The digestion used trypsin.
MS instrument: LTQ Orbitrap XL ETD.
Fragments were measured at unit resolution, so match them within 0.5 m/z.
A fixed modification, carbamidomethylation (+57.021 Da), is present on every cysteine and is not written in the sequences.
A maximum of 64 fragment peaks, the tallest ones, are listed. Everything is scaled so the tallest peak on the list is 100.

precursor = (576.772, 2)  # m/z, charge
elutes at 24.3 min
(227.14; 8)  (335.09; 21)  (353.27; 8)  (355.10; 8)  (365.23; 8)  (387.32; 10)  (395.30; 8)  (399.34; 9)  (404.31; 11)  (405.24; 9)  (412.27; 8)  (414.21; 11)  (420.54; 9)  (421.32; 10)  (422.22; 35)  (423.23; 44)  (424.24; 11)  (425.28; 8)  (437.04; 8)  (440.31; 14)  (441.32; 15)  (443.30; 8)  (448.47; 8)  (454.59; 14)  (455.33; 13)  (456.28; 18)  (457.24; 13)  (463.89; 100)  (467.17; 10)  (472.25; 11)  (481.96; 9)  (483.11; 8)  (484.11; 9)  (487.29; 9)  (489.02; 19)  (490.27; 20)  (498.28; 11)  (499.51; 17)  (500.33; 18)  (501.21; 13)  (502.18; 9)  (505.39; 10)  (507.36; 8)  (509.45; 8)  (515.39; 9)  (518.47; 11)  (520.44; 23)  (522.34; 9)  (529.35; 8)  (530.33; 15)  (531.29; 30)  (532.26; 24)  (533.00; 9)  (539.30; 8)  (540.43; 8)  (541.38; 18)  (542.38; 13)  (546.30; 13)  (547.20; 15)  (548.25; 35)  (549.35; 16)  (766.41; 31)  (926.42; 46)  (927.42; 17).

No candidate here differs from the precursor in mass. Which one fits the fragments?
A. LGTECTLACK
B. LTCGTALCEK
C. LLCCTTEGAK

C fits best.

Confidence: 99%
Fragment annotation:
463.89 y8²⁺
926.42 y8
766.41 y7
520.44 y9²⁺
927.42 y8 isotope
547.20 b4
404.31 y4
505.39 y5
387.32 b3
487.29 y5-H2O
227.14 b2
529.35 b4-H2O